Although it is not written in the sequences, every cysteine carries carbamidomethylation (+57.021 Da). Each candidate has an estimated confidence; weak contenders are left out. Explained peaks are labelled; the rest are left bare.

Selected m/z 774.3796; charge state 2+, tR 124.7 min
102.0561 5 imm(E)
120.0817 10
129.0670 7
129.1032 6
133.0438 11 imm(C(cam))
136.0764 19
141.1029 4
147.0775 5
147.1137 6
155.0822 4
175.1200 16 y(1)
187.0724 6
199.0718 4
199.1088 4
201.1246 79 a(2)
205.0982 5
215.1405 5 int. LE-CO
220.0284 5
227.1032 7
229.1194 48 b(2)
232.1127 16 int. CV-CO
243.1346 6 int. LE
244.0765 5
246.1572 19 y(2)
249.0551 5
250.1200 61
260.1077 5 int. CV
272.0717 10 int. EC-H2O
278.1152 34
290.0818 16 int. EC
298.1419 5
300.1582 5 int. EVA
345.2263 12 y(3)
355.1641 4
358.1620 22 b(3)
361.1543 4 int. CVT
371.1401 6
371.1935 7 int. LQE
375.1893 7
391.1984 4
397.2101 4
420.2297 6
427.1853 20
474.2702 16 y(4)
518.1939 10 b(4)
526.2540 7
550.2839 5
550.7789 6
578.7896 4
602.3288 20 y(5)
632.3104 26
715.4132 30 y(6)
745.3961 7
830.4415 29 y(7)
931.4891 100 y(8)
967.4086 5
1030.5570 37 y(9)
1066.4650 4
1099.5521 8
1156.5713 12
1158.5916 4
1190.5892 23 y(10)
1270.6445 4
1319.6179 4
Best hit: DLECVTN(deam)LQEVAR (99%)
Modifications: deamidation on N7
Chemical formula: C63H106N18O25S
Theoretical neutral mass: 1546.7297 Da
Precursor error: +9.6 ppm
Intensity explained: 61%
Organism: Homo sapiens

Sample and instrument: The biological material was derived from Homo sapiens. Conditions of this sample: method: Q Exactive, LC-MS/MS. Protease used: trypsin. Fragmentation by HCD.